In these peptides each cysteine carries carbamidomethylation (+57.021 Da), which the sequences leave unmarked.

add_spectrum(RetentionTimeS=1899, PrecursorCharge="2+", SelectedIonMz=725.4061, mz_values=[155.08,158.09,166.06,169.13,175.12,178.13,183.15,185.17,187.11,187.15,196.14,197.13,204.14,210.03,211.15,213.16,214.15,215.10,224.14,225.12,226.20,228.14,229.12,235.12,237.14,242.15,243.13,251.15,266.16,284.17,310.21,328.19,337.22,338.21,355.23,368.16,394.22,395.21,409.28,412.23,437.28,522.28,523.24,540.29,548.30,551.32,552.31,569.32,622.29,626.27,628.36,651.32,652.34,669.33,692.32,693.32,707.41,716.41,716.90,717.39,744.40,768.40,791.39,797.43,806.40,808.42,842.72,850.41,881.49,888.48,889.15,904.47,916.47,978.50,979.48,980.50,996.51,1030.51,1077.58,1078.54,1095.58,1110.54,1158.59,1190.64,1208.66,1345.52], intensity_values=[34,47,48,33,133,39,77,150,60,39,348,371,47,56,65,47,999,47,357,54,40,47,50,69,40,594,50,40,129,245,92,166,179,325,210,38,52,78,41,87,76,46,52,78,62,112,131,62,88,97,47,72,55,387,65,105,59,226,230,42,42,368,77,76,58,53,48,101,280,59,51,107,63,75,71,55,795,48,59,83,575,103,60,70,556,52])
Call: QIIVDLVEQQHK
Est. probability: 0.99
Modified residues: none
Theoretical neutral mass: 1448.7987 Da
Share of listed intensity explained: 71%
Source protein: Unconventional myosin-Id (MYO1D, O94832)
Organism: Homo sapiens
Termini: one end was not made by the enzyme
Marked peaks: {"y2+": 284.17, "y3+": 412.23, "y4+": 540.29, "y5+": 669.33, "y6+": 768.40, "y7+": 881.49, "y8+": 996.51, "y9+": 1095.58, "y9++": 548.30, "y10+": 1208.66, "b2+": 242.15, "b3+": 355.23, "b5+": 569.32, "b11++": 652.34, "y2-H2O+": 266.16, "y3-H2O+": 394.22, "y3-NH3+": 395.21, "y4-H2O+": 522.28, "y5-H2O+": 651.32, "y8-H2O+": 978.50, "y8-NH3+": 979.48, "y9-H2O+": 1077.58, "y9-NH3+": 1078.54, "y10-H2O+": 1190.64, "b2-H2O+": 224.14, "b2-NH3+": 225.12, "b3-H2O+": 337.22, "b3-NH3+": 338.21, "b4-NH3+": 437.28, "b5-H2O+": 551.32, "b5-NH3+": 552.31, "a2+": 214.15, "p-H2O++": 716.41, "p-NH3++": 716.90, "IV-CO internal": 185.17, "VD-CO internal": 187.11, "IV internal": 213.16, "VD internal": 215.10, "DL internal": 229.12, "IVD internal": 328.19}

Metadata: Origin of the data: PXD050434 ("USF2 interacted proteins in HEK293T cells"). The sample originates from Homo sapiens. Recorded for this sample: strain: HEK293T; material: cells; genotype: overexpression of GFP-USF2; treatment: GFP-Trap pull-down (bait GFP-USF2); extract: GFP-Trap eluate. The peptides come from proteins digested with trypsin. Spectra were acquired by HCD fragmentation; the instrument was Orbitrap Exploris 240.